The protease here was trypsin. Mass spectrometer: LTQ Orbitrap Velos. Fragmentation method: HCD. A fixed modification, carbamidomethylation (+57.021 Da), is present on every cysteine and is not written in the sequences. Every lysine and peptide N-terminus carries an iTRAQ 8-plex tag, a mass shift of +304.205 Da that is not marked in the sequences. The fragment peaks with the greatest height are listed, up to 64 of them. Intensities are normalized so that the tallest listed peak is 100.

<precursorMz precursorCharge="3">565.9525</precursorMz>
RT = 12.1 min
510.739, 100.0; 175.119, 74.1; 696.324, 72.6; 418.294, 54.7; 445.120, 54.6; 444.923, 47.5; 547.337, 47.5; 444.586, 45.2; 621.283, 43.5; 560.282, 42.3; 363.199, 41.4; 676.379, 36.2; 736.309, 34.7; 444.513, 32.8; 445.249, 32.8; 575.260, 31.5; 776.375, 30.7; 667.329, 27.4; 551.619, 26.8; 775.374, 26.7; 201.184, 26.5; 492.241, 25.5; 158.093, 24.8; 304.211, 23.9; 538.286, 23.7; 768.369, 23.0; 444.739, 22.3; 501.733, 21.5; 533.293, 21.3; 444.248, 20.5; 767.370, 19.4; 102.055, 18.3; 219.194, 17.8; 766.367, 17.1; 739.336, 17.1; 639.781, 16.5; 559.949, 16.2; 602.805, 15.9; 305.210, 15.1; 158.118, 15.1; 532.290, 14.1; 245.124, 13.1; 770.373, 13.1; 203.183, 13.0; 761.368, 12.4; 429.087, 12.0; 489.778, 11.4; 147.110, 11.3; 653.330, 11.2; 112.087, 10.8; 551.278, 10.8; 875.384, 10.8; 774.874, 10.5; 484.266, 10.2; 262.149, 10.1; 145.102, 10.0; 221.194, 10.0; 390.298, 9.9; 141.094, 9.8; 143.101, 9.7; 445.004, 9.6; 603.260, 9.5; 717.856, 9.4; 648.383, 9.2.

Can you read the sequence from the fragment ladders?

The 3+ precursor at m/z 565.9525 corresponds to a neutral mass of 1694.836 Da.

The y series is read from the C-terminus and starts from water plus a proton (19.018):
y1 175.119: +156.101 = R
y2 262.149: +87.030 = S
y3 363.199: +101.050 = T
y4 492.241: +129.042 = E
y5 621.283: +129.042 = E
y6 736.309: +115.026 = D
Whole peptide (MH+) minus the last y ion: 959.53 = a stretch that the mass alone does not identify

Series: b; read from: N-terminus; start: a proton (1.007):
b1 418.294: +417.287 = L/I with the terminal +304.21
b2 547.337: +129.043 = E
b3 676.379: +129.042 = E

Joining the ladders at b 676.379 and y 736.309: 284.16 = maybe Q + R; order not shown

Result: LEE[284.16 Da]DEETSR, incomplete where a mass is shown. Each L may be isoleucine.

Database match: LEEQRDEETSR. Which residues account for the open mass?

Gap 284.16 -> QR (284.160)
Whole peptide: calculated 1694.838 Da, measured 1694.836.

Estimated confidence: 0.99
Ions assigned: 102.055 Imm-E; 112.087 Imm-R-17; 158.093 y1-17; 175.119 y1; 245.124 y2-17; 262.149 y2; 305.210 tag ion; 363.199 y3; 390.298 a1; 418.294 b1; 492.241 y4; 501.733 y8-18^2; 510.739 y8^2; 538.286 b6^2; 547.337 b2; 559.949 parent-18^3; 560.282 parent-17^3; 575.260 y9^2; 602.805 b7^2; 621.283 y5; 639.781 y10^2; 648.383 a3; 667.329 b8^2; 676.379 b3; 717.856 b9^2; 736.309 y6; 761.368 b10^2; 875.384 y7-17